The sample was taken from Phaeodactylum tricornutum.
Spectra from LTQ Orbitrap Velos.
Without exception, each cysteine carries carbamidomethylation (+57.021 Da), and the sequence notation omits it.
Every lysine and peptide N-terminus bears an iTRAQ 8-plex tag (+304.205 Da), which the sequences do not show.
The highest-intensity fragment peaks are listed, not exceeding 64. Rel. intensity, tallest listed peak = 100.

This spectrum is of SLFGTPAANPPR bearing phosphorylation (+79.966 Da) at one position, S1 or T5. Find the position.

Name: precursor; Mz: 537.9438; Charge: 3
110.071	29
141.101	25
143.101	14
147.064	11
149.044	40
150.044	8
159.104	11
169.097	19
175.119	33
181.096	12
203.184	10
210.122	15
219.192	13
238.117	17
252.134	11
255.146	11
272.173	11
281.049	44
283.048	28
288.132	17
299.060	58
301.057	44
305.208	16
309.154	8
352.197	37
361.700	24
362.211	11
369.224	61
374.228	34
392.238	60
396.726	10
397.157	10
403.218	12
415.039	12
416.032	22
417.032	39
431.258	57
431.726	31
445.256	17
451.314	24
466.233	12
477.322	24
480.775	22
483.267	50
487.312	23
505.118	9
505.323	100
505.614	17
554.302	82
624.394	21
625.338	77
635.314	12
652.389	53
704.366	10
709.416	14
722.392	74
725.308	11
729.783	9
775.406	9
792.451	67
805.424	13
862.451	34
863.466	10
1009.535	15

A modification at T5 accounts for b1 at 392.238, b2 at 505.323 and b3 at 652.389, whereas one at S1 does not. The modification lies on T5, hence SLFGT(+79.97)PAANPPR.

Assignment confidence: firm
Labelled peaks:
int. PA-CO 141.10
int. PA 169.10
y1 175.12
y2-NH3 255.15
y2 272.17
cleaved tag 305.21
int. NPP 309.15
y3-NH3 352.20
y7²⁺ 361.70
y3 369.22
b1 392.24
y8-H3PO4²⁺ 403.22
y9-H3PO4²⁺ 431.73
y4-NH3 466.23
y4 483.27
b2-H2O 487.31
b2 505.32
y5 554.30
a3 624.39
y6 625.34
b3 652.39
b4 709.42
y7 722.39
b5-H3PO4 792.45
y8-H3PO4 805.42
y9-H3PO4 862.45
y9-H3PO4 isotope 863.47